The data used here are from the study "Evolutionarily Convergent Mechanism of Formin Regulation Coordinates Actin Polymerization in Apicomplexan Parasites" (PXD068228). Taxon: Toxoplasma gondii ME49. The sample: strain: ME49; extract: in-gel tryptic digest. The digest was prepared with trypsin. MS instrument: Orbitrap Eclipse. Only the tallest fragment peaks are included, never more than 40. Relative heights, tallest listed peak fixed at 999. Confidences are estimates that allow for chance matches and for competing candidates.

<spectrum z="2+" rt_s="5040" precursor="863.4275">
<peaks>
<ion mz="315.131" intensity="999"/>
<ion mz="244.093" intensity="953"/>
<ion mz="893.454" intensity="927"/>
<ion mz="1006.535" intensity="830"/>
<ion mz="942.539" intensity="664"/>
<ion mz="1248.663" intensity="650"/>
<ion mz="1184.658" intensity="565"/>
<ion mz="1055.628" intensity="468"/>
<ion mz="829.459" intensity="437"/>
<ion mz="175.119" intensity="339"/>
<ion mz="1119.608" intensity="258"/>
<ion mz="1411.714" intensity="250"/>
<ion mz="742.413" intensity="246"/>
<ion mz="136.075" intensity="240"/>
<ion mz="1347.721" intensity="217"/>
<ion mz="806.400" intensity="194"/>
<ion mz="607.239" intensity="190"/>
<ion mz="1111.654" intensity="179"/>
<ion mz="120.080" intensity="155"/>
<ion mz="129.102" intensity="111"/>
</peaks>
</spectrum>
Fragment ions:
| m/z | ion |
|---|---|
| 136.075 | Imm-Y |
| 175.119 | y1 |
| 244.093 | b2 |
| 315.131 | b3 |
| 607.239 | b5 |
| 806.400 | y14²⁺ |
| 893.454 | y8 |
| 942.539 | y9-CH4SO |
| 1006.535 | y9 |
| 1055.628 | y10-CH4SO |
| 1119.608 | y10 |
| 1184.658 | y11-CH4SO |
| 1248.663 | y11 |
| 1347.721 | y12-CH4SO |
| 1411.714 | y12 |
Matches:
1) NEAYEILSANLM[Oxidation]SVR, 99%
PTMs: oxidation on M12; Chemical formula: C73H120N20O26S; Calculated mass: 1724.8403 Da; Mass error: +0.1 ppm; Cleavages seen: 8 of 14; Source protein: Myosin F (TGME49_278870, A0A125YRU2); Protein positions: 835-849; Order not shown by the fragments: S8-V14